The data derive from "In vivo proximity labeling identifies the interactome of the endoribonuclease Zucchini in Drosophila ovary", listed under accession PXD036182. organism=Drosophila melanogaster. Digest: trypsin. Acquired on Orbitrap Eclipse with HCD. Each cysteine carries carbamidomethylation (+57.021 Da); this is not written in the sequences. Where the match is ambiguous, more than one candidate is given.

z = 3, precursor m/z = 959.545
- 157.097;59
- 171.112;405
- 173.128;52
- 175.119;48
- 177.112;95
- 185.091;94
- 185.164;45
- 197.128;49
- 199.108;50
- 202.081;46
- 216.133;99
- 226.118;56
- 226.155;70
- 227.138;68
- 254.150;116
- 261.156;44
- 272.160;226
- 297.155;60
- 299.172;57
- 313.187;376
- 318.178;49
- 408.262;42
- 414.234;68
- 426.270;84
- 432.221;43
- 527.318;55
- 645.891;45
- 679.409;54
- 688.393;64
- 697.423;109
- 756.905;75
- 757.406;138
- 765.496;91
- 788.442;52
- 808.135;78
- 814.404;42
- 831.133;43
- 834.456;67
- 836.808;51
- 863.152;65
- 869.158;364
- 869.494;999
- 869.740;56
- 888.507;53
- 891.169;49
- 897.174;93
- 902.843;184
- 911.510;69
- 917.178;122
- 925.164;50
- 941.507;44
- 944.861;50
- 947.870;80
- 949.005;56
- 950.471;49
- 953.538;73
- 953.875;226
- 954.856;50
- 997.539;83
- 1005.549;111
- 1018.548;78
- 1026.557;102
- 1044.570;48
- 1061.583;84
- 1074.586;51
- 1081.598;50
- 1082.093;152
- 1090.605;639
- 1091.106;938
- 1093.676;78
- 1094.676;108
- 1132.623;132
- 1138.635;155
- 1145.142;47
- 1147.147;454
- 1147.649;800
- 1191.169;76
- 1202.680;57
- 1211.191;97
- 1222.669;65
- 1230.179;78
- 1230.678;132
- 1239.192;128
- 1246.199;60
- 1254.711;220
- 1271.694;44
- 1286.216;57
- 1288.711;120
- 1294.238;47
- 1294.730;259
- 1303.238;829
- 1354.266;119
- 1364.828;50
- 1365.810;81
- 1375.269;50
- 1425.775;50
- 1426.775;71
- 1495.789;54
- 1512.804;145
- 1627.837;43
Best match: GLTPSKIGIILRDSHGVAQVRFVNGNK (prob. 0.99)
Formula: C127H214N40O36
Calculated mass: 2875.6144 Da
Matched intensity: 74%
Bonds covered: 18 of 26
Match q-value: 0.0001
Organism: Drosophila melanogaster
Precursor neutral mass: 2875.613 Da
Assignments:
157.097,internal GV
171.112,b2
185.091,internal PS
199.108,internal TP
216.133,internal SK
254.150,b3-18
261.156,y2
272.160,b3
299.172,internal VAQ
313.187,internal PSK
318.178,y3
414.234,internal TPSK
426.270,internal PSKI
432.221,y4
679.409,b7-18
697.423,b7
756.905,y14^2+
834.456,y7
869.158,y24^3+
869.494,y24^3+ isotope
902.843,y25^3+
949.005,y17^2+
953.538,precursor-18^3+
953.875,precursor-17^3+
1005.549,y18^2+
1044.570,y9-17
1061.583,y9
1081.598,y20-18^2+
1082.093,y20-17^2+
1090.605,y20^2+
1091.106,y20^2+ isotope
1132.623,y10
1138.635,y21-17^2+
1147.147,y21^2+
1147.649,y21^2+ isotope
1202.680,y22-17^2+
1211.191,y22^2+
1246.199,y23-17^2+
1254.711,y23^2+
1271.694,y12-17
1288.711,y12
1294.238,y24-18^2+
1294.730,y24-17^2+
1303.238,y24^2+
1364.828,b13
1425.775,y13
1426.775,y13 isotope
1495.789,y14-17
1512.804,y14
1627.837,y15